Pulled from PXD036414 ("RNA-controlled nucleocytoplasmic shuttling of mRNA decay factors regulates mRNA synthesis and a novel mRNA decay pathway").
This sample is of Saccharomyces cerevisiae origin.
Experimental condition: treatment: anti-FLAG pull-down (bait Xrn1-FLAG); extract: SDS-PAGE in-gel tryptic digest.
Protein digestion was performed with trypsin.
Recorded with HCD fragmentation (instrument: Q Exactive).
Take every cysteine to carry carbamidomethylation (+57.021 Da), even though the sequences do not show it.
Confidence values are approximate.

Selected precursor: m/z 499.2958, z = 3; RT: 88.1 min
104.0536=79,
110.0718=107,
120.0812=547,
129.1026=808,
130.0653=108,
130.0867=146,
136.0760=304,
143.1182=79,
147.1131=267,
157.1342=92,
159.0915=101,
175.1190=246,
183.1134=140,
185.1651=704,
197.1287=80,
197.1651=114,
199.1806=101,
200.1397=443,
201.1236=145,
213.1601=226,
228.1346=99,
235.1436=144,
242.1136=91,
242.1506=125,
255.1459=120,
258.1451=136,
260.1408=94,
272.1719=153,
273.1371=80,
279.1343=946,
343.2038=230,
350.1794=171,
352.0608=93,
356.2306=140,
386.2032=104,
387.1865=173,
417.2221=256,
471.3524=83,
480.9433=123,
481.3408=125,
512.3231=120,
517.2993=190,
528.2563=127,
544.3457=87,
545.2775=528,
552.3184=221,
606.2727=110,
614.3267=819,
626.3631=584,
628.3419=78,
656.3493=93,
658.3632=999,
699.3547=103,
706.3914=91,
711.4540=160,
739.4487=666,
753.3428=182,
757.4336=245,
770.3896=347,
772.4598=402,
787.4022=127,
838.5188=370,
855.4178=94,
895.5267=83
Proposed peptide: LRLDQLVIQQNR
Estimated confidence: 99%
Other contenders: n/a
Modifications: none
Precursor error: +1.7 ppm
Explained intensity: 28%
Backbone bonds with an ion: 6 of 11
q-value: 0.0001
From protein: ISWI chromatin-remodeling complex ATPase ISW1 (ISW1, P38144)
Residues: 644-655
Organism: Saccharomyces cerevisiae
Neutral mass: 1494.866 Da
Residues whose order the peaks leave open: L1-Q5, Q10-N11
Peak identities: 175.1190 (y1); 417.2221 (y3); 528.2563 (y4-NH3); 545.2775 (y4); 626.3631 (b5); 658.3632 (y5); 711.4540 (a6); 739.4487 (b6); 757.4336 (y6); 838.5188 (b7)
Apparently also in the isolation window: KIFYM[Oxidation]AIDGVAPR (3+), giving 272.1719 (y2); 552.3184 (b4); 614.3267 (y6); 699.3547 (b5); 770.3896 (b6)